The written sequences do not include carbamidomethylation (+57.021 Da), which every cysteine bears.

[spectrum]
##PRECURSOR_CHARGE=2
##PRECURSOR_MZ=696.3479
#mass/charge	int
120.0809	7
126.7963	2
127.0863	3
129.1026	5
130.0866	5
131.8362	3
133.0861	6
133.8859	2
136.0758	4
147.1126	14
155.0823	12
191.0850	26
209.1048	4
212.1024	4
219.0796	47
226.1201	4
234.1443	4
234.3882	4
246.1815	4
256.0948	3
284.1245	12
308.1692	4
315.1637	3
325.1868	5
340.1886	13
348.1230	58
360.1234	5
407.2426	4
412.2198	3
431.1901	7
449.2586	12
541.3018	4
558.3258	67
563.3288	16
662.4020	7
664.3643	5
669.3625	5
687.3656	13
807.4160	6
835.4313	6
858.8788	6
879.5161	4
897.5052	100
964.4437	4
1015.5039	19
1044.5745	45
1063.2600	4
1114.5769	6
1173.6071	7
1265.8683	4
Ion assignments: 147.1126 -> y1, 234.1443 -> y2, 558.3258 -> y5, 687.3656 -> y6, 897.5052 -> y8, 449.2586 -> y8 2+, 1044.5745 -> y9, 1173.6071 -> y10, 219.0796 -> b2, 348.1230 -> b3, 129.1026 -> y1-H2O, 130.0866 -> y1-NH3, 541.3018 -> y5-NH3, 669.3625 -> y6-H2O, 155.0823 -> b2-CH4SO, 284.1245 -> b3-CH4SO, 431.1901 -> b4-CH4SO, 191.0850 -> a2, 212.1024 -> internal PN, 315.1637 -> internal NLS, 325.1868 -> internal PNL, 340.1886 -> internal PLE, 412.2198 -> internal PNLS, 664.3643 -> internal PLEPNL, 120.0809 -> imm F
Rank 1: M[Oxidation]AEFPLEPNLSK, probability 0.99
Molecular formula: C62H98N14O20S
Calculated mass: 1390.6803 Da
Precursor error: +0.7 ppm
Intensity explained: 78%
Backbone bonds with an ion: 7 of 11
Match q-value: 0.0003
Neutral mass: 1390.681 Da

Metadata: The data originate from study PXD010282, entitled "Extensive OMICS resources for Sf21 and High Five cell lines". The study's record names Spodoptera frugiperda and Trichoplusia ni. Sample details: strain: High Five; material: cells; extract: tryptic peptides, high pH reversed-phase prefractionated; method: MaxQuant Andromeda peak list, HCD FTMS. Protein digestion was performed with trypsin. Charge deconvolution was applied to those fragments whose charge was readable.